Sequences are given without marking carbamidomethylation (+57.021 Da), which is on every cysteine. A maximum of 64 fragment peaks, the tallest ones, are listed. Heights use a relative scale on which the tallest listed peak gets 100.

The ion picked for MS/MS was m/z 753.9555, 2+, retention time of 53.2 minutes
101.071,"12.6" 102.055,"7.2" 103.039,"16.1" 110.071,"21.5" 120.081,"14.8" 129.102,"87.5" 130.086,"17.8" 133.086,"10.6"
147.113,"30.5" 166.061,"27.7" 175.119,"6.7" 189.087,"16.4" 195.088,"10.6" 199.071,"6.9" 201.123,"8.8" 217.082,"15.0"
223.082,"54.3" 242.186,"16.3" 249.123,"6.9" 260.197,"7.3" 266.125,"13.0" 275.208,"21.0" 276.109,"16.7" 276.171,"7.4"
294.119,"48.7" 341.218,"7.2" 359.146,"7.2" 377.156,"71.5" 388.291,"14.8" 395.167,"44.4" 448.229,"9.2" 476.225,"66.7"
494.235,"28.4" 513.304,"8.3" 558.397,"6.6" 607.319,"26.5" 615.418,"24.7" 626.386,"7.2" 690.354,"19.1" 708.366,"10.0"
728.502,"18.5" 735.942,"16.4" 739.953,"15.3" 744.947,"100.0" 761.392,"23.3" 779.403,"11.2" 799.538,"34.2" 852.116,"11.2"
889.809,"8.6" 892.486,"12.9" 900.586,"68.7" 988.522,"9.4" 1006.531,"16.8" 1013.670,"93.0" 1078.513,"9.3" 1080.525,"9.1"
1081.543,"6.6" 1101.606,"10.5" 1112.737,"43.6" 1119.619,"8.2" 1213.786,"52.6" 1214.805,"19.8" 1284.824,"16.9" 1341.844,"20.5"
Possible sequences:
* (+27.99)-HGATVLTALGGILKK	fairly confident
Molecular formula: C68H119N19O19 | Calculated monoisotopic mass: 1505.8930 Da | Mass error: +2.3 ppm | Matched intensity: 83% | Protein: Myoglobin (MB, P02144) | Organism: Homo sapiens | Residues the ladder does not order: none
Annotation:
110.071  Imm-H
129.102  y1-H2O
130.086  y1-NH3
147.113  y1
166.061  b1
195.088  a2
201.123  int(TV)
223.082  b2
242.186  int(LK)
266.125  a3
275.208  y2
276.109  b3-H2O
294.119  b3
341.218  int(LGGI)
377.156  b4-H2O
388.291  y3
395.167  b4
476.225  b5-H2O
494.235  b5
558.397  y5
607.319  b6
615.418  y6
690.354  b7-H2O
708.366  b7
728.502  y7
744.947  precursor-H2O++
761.392  b8-H2O
779.403  b8
799.538  y8
892.486  b9
900.586  y9
988.522  b11-H2O
1006.531  b11
1013.670  y10
1101.606  b12-H2O
1112.737  y11
1119.619  b12
1213.786  y12
1284.824  y13
1341.844  y14

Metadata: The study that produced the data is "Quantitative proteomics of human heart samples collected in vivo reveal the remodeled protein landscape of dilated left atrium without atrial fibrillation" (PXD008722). The origin of the sample is Homo sapiens. Sample conditions: material: right atrium biopsy; clinical group: mitral valve regurgitation; fraction: 8. The sample was digested using trypsin. These are HCD spectra acquired on Q Exactive.